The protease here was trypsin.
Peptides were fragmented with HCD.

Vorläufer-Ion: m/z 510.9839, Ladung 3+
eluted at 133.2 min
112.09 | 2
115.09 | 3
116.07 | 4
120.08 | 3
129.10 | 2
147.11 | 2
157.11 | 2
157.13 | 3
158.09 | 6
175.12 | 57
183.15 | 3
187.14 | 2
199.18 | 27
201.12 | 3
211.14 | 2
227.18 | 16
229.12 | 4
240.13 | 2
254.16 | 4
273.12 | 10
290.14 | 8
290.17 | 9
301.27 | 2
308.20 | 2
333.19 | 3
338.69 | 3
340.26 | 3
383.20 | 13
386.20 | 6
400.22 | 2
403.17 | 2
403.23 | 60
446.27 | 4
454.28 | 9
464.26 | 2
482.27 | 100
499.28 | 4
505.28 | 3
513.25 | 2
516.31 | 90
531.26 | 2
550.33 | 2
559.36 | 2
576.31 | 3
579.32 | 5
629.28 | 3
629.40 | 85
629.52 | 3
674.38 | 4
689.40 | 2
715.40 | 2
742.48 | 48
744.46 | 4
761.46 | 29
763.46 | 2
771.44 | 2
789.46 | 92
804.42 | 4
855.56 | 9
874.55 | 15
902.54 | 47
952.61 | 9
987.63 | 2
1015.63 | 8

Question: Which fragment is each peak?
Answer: b4 (482.27), b7 (789.46), y4 (516.31), y5 (629.40), y3 (403.23), y1 (175.12), y6 (742.48), b8 (902.54), a7 (761.46), LL-CO internal (199.18), LL internal (227.18), a8 (874.55), b3 (383.20), y2-NH3 (273.12), y8 (952.61), b5(2+) (290.17), y7 (855.56), a4 (454.28), b9 (1015.63), y2 (290.14), y3-NH3 (386.20), y1-NH3 (158.09), b5 (579.32), y4-NH3 (499.28), b2 (254.16), EV internal (229.12), b6(2+) (338.69), LLL internal (340.26), EV-CO internal (201.12), PL-CO internal (183.15), PPL internal (308.20), PL internal (211.14), imm. R-NH3 (112.09), y1-H2O (157.11), a9 (987.63), b7-H2O (771.44), b4-H2O (464.26)

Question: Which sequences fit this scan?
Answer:
  RPEVPPLLLLLDR	confident

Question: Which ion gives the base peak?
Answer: Assignment for m/z 482.27: b4, i.e. the first 4 residues (RPEV), charge 1+.

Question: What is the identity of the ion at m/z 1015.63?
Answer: m/z 1015.63 corresponds to b9, i.e. the first 9 residues (RPEVPPLLL), charge 1+.

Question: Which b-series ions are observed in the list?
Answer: b2, b3, b4, b5, b6, b7, b8 and b9.

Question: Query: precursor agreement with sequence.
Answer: Calculation gives m/z 510.9837, hence an error of +0.3 ppm.